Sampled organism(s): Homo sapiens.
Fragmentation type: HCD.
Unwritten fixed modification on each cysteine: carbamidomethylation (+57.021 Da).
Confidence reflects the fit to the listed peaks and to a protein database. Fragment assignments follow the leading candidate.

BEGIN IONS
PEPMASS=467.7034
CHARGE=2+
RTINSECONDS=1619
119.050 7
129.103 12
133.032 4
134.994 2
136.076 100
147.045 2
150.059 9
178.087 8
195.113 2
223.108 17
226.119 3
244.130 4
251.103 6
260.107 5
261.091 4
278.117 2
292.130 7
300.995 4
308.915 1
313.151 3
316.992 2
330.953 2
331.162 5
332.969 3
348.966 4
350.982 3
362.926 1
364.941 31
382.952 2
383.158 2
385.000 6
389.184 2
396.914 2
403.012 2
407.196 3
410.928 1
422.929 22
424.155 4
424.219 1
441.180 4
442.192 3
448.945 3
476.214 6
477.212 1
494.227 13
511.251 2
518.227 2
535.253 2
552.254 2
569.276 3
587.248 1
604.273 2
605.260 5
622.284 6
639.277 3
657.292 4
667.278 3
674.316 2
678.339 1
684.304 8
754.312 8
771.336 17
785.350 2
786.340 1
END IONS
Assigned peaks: 136.076: immonium Y | 150.059: y1 | 223.108: a2 | 244.130: internal DK | 251.103: b2 | 260.107: y2-H2O | 261.091: y2-NH3 | 278.117: y2 | 292.130: internal YQ | 313.151: internal SDK-H2O | 331.162: internal SDK | 407.196: internal DKY | 424.155: y3-NH3 | 441.180: y3 | 476.214: b4-H2O | 494.227: b4 | 535.253: internal DKYQ | 552.254: y4-NH3 | 569.276: y4 | 639.277: b5-H2O | 657.292: b5 | 667.278: y5-NH3 | 684.304: y5 | 754.312: y6-NH3 | 771.336: y6 | 785.350: b6
Suggested sequence: YSDKYQM [high]
Formula: C41H59N9O14S | Theoretical neutral mass: 933.3902 Da | Error: +2.2 ppm | Intensity explained: 60% | Bonds covered: 6 of 6 | Organism: Homo sapiens | Order not shown by the fragments: none